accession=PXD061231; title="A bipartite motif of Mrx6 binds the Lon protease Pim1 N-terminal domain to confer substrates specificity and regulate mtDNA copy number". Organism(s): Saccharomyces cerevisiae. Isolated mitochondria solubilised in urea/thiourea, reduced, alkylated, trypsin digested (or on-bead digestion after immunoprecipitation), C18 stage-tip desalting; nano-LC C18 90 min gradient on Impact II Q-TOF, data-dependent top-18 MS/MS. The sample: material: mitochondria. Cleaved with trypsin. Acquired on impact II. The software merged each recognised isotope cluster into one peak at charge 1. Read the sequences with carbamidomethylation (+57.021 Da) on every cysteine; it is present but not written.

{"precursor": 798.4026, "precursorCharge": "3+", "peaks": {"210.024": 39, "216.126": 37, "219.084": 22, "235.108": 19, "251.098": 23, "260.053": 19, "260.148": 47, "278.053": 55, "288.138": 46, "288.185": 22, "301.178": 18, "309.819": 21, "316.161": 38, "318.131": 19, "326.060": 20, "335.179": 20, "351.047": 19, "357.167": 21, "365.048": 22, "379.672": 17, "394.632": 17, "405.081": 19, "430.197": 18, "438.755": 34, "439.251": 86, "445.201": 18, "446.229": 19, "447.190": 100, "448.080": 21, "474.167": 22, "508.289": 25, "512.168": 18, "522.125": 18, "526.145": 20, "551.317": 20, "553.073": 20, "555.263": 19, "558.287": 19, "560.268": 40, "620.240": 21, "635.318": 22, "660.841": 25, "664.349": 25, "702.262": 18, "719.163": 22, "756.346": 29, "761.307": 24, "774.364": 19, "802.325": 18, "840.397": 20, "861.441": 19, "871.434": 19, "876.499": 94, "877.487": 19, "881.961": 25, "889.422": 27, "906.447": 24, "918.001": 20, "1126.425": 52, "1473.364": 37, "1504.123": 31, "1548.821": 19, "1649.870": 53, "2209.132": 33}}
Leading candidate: [Acetyl]-AAPDYALTDLIESDPRFESLK
Confidence: 90%
Mods: acetylation on the N-terminus; Calculated mass: 2392.1798 Da; Precursor mass error: +2.6 ppm; Bonds covered: 6 of 20; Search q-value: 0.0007; Species: Saccharomyces cerevisiae; Residues the ladder does not order: A1-A2, P3-A6, D9-L10, I11-D14, P15-K21
Fragment assignments: 876.499 -> y7, 438.755 -> y7^2, 660.841 -> y11^2, 1548.821 -> y13, 1649.870 -> y14, 881.961 -> y15^2, 2209.132 -> y19